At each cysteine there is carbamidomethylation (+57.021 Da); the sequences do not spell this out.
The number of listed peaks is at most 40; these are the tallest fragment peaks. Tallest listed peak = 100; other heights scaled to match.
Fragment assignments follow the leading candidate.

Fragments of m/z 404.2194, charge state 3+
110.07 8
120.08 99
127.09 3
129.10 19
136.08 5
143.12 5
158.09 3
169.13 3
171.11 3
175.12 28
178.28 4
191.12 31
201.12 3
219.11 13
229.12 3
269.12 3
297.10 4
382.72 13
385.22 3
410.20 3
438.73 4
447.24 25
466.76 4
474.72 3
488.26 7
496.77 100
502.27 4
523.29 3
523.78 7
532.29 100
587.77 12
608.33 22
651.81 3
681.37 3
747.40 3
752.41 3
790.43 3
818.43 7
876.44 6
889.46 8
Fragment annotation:
110.07,Imm-H
120.08,Imm-F
143.12,int. AV-CO
158.09,y1-NH3
171.11,int. AV
175.12,y1
191.12,a2
201.12,int. VE-CO
219.11,b2
229.12,int. VE
382.72,y6^2+
385.22,int. VER
438.73,y7-NH3^2+
447.24,y7^2+
488.26,y8-NH3^2+
496.77,y8^2+
523.29,y9-H2O^2+
523.78,y9-NH3^2+
532.29,y9^2+
608.33,y5
747.40,y6-NH3
876.44,y7-NH3
Leading candidate: FAVERPQAHR
Estimated confidence: confident
Close rivals: none close
Elemental formula: C53H83N19O14
Monoisotopic mass: 1209.6367 Da
Mass error: -0.3 ppm
Matched intensity: 84%
Bonds covered: 6 of 9
Protein: Ras and Rab interactor 3 (RIN3, Q8TB24)
Species: Homo sapiens

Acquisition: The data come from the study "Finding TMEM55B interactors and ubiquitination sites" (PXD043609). The sample analysed here came from Homo sapiens. Recorded for this sample: strain: U2OS; material: cells; genotype: overexpression of TMEM55B-GFP; extract: GFP immunoprecipitation, gel bands. Proteins were cut into peptides with trypsin. The peptide ions were fragmented by HCD; the mass spectrometer was Orbitrap Fusion Lumos.